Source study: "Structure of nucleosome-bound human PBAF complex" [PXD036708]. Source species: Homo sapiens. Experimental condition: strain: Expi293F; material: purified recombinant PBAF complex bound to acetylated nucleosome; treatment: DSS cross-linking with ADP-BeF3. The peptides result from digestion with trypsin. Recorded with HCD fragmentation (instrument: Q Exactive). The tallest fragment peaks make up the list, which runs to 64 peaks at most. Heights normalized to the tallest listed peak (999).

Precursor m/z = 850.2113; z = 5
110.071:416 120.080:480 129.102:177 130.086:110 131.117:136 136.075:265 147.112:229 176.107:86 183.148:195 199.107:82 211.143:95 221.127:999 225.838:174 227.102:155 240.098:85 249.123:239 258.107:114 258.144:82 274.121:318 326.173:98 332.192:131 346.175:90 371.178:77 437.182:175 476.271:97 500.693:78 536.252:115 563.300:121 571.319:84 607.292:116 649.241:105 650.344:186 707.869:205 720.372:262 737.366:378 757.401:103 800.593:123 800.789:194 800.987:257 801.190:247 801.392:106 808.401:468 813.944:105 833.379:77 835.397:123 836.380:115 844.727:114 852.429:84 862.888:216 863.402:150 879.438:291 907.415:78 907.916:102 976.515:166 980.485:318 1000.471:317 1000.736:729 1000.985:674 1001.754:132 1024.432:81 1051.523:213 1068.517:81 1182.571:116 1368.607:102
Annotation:
147.11 → y1+ +K
332.19 → y3+ +GQ
707.87 → y12++
757.40 → y13++ +V
813.94 → y14++ +L
800.59 → y35^5
249.12 → b2+ +TF
346.18 → b3+ +P
129.10 → y1-H2O+
130.09 → y1-NH3+
258.14 → y2-NH3+
221.13 → a2+
110.07 → H immonium
120.08 → F immonium
800.79 → y35^5 isotope
800.99 → y35^5 2nd isotope
801.19 → y35^5 3rd isotope
Match: TFPLC(cam)FDDHDPAVIHEN(deam)ASQPEVLVPIRLDMEIDGQK (prob. 35%); else TFPLC(cam)FDDHDPAVIHENASQPEVLVPIRLDMEIDGQK as its M+1 isotope (prob. 15%); else TFPLC(cam)FDDHDPAVIHENASQ(deam)PEVLVPIRLDMEIDGQK (prob. 5%)
Measured neutral mass: 4246.020 Da